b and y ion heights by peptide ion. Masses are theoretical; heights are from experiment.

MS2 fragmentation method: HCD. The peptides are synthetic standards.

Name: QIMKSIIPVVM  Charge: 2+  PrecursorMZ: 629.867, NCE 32
m/z:150.06 int:55 ion:y1, m/z:242.15 int:18 ion:b2, m/z:249.13 int:100 ion:y2, m/z:373.19 int:6 ion:b3, m/z:445.25 int:41 ion:y4,
m/z:456.27 int:19 ion:b8 2+, m/z:555.34 int:8 ion:b10 2+, m/z:588.32 int:7 ion:b5, m/z:701.40 int:19 ion:b6, m/z:814.49 int:36 ion:b7,
m/z:1010.61 int:52 ion:b9

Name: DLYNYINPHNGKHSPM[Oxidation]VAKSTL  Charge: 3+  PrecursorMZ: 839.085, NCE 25
m/z:132.10 int:5 ion:y1, m/z:229.12 int:47 ion:b2, m/z:233.15 int:10 ion:y2, m/z:392.18 int:27 ion:b3, m/z:506.22 int:26 ion:b4,
m/z:519.31 int:10 ion:y5, m/z:543.78 int:17 ion:y10 2+, m/z:669.29 int:33 ion:b5, m/z:693.36 int:11 ion:y13 2+, m/z:761.89 int:27 ion:y14 2+,
m/z:782.37 int:25 ion:b6, m/z:810.42 int:100 ion:y15 2+, m/z:827.39 int:29 ion:b14 2+, m/z:862.47 int:16 ion:y8, m/z:867.44 int:72 ion:y16 2+,
m/z:923.98 int:62 ion:y17 2+, m/z:949.50 int:13 ion:y9, m/z:1005.51 int:48 ion:y18 2+, m/z:1062.54 int:58 ion:y19 2+, m/z:1098.54 int:12 ion:b19 2+,
m/z:1144.07 int:29 ion:y20 2+

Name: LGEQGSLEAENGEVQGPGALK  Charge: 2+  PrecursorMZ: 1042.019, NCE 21
m/z:542.33 int:81 ion:y6, m/z:670.39 int:67 ion:y7, m/z:685.35 int:40 ion:b7, m/z:769.46 int:39 ion:y8, m/z:814.39 int:68 ion:b8,
m/z:885.43 int:33 ion:b9, m/z:955.52 int:46 ion:y10, m/z:1014.47 int:100 ion:b10, m/z:1069.56 int:74 ion:y11, m/z:1198.61 int:57 ion:y12,
m/z:1269.64 int:100 ion:y13, m/z:1314.58 int:44 ion:b13, m/z:1398.69 int:82 ion:y14, m/z:1541.71 int:40 ion:b15

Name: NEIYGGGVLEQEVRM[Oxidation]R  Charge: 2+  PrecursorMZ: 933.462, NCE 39
m/z:175.12 int:14 ion:y1, m/z:244.09 int:100 ion:b2, m/z:357.18 int:34 ion:b3, m/z:478.26 int:1 ion:y3, m/z:520.24 int:1 ion:b4,
m/z:577.32 int:1 ion:y4, m/z:691.30 int:2 ion:b7, m/z:755.38 int:2 ion:y13 2+, m/z:790.37 int:1 ion:b8, m/z:811.92 int:1 ion:y14 2+,
m/z:834.43 int:1 ion:y6, m/z:1076.55 int:1 ion:y8, m/z:1289.66 int:6 ion:y11, m/z:1346.68 int:1 ion:y12, m/z:1544.77 int:2 ion:b14

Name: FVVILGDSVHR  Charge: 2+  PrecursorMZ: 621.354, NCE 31
m/z:175.12 int:9 ion:y1, m/z:247.14 int:80 ion:b2, m/z:312.18 int:4 ion:y2, m/z:335.67 int:1 ion:y6 2+, m/z:346.21 int:60 ion:b3,
m/z:392.21 int:8 ion:y7 2+, m/z:411.25 int:2 ion:y3, m/z:448.75 int:6 ion:y8 2+, m/z:459.30 int:16 ion:b4, m/z:498.28 int:34 ion:y4,
m/z:498.29 int:34 ion:y9 2+, m/z:547.82 int:1 ion:y10 2+, m/z:572.38 int:2 ion:b5, m/z:613.31 int:9 ion:y5, m/z:670.33 int:100 ion:y6,
m/z:744.43 int:1 ion:b7, m/z:783.41 int:92 ion:y7, m/z:896.49 int:57 ion:y8, m/z:995.56 int:50 ion:y9, m/z:1067.59 int:1 ion:b10,
m/z:1094.63 int:1 ion:y10

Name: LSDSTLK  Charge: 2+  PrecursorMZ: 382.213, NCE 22
m/z:147.11 int:3 ion:y1, m/z:201.12 int:16 ion:b2, m/z:260.20 int:2 ion:y2, m/z:316.15 int:1 ion:b3, m/z:325.67 int:1 ion:y6 2+,
m/z:361.24 int:1 ion:y3, m/z:403.18 int:1 ion:b4, m/z:448.28 int:7 ion:y4, m/z:504.23 int:1 ion:b5, m/z:563.30 int:43 ion:y5,
m/z:617.31 int:1 ion:b6, m/z:650.34 int:100 ion:y6

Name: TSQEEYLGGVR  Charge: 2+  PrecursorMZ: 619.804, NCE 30
m/z:175.12 int:18 ion:y1, m/z:189.09 int:27 ion:b2, m/z:331.21 int:12 ion:y3, m/z:388.23 int:70 ion:y4, m/z:446.19 int:14 ion:b4,
m/z:501.31 int:46 ion:y5, m/z:525.76 int:18 ion:y9 2+, m/z:664.38 int:61 ion:y6, m/z:793.42 int:71 ion:y7, m/z:922.46 int:100 ion:y8,
m/z:1050.52 int:25 ion:y9